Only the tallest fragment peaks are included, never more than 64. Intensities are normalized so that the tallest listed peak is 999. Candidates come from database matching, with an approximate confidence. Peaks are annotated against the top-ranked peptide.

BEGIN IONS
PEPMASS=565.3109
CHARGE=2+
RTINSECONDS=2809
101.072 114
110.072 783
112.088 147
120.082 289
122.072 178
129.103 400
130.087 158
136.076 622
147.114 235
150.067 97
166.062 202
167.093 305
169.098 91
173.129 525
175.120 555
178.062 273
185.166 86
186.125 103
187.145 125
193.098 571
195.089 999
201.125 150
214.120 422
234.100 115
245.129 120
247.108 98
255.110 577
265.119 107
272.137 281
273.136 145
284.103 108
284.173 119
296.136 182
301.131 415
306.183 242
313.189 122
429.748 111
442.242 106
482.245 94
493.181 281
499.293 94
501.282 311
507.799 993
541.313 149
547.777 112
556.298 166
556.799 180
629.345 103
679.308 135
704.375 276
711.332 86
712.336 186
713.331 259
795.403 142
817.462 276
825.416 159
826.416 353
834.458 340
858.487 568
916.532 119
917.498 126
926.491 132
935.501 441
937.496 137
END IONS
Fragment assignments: [(175.120, "y1"), (501.282, "y5"), (858.487, "y8"), (429.748, "y8^2"), (507.799, "y9^2"), (272.137, "b2"), (629.345, "b5"), (255.110, "b2-NH3"), (937.496, "b9-H2O"), (556.799, "prec-NH3^2"), (112.088, "imm. R-NH3"), (120.082, "imm. F")]
Interpretation: DRPFLPGATR - 90%
PTMs: none
Precursor error: +2.9 ppm
Explained intensity: 26%
Backbone bonds with an ion: 4 of 9
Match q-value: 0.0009
Residues whose order the peaks leave open: P3-L5, P6-T9

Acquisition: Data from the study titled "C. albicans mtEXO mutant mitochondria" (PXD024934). The sample was prepared from Candida albicans. Recorded for this sample: material: isolated mitochondria; extract: FASP trypsin digest. The proteins underwent trypsin digestion. Tandem mass spectra were obtained on LTQ Orbitrap Elite by means of HCD fragmentation.